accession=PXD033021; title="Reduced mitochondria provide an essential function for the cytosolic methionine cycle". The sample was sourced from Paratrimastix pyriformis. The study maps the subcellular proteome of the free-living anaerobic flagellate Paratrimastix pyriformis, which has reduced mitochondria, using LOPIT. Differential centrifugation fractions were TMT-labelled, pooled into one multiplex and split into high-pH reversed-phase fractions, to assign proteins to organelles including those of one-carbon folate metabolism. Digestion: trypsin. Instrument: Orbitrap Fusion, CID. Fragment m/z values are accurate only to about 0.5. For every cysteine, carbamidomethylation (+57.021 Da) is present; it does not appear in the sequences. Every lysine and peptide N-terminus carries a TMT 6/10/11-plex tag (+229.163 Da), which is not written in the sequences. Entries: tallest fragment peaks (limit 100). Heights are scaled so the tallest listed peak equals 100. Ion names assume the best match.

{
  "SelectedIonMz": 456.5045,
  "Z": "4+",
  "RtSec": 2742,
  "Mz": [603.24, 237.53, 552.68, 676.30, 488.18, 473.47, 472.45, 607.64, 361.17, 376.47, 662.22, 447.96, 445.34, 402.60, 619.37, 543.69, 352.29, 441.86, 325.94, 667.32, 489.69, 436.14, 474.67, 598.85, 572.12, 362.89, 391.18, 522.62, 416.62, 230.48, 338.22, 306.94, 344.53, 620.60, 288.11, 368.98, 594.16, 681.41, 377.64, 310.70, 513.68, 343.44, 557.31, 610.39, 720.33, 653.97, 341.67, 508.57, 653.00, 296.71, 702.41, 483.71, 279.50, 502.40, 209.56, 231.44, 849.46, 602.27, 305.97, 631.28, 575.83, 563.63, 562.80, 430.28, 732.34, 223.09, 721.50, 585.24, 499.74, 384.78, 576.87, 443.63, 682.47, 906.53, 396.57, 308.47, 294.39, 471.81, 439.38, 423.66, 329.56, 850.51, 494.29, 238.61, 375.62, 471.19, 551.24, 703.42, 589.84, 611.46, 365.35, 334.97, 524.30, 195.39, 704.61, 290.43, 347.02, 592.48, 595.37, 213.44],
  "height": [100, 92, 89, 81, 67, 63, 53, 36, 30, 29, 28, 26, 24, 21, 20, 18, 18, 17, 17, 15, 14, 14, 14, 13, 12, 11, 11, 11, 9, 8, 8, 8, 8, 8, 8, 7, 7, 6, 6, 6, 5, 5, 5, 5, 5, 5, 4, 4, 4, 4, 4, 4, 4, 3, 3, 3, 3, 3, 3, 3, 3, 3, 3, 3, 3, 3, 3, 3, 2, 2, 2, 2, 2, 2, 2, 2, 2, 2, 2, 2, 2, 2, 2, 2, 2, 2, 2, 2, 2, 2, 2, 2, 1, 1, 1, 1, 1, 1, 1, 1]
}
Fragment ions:
| m/z | ion |
|---|---|
| 376.47 | y1 +K |
| 473.47 | y2 +P |
| 237.53 | y2(2+) |
| 610.39 | y3 +H |
| 681.41 | y4 +A |
| 391.18 | y5(2+) +V |
| 306.94 | y6(3+) +H |
| 488.18 | y7(2+) +G |
| 325.94 | y7(3+) |
| 552.68 | y8(2+) +E |
| 603.24 | y9(2+) +T |
| 402.60 | y9(3+) |
| 472.45 | b2 +NQ |
| 619.37 | b3 +F |
| 849.46 | b5 +TE |
| 906.53 | b6 +G |
| 522.62 | b7(2+) +H |
| 572.12 | b8(2+) +V |
| 607.64 | b9(2+) +A |
| 676.30 | b10(2+) or y10(2+) |
| 377.64 | y1 isotope |
| 474.67 | y2 isotope |
| 611.46 | y3 isotope |
| 682.47 | y4 isotope |
| 850.51 | b5 isotope |
Assignment: NQFTEGHVAHPK (prob. 0.99)
Calculated monoisotopic mass: 1821.9892 Da; Error: -0.1 ppm; Explained intensity: 63%; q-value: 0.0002; Order not shown by the fragments: N1-Q2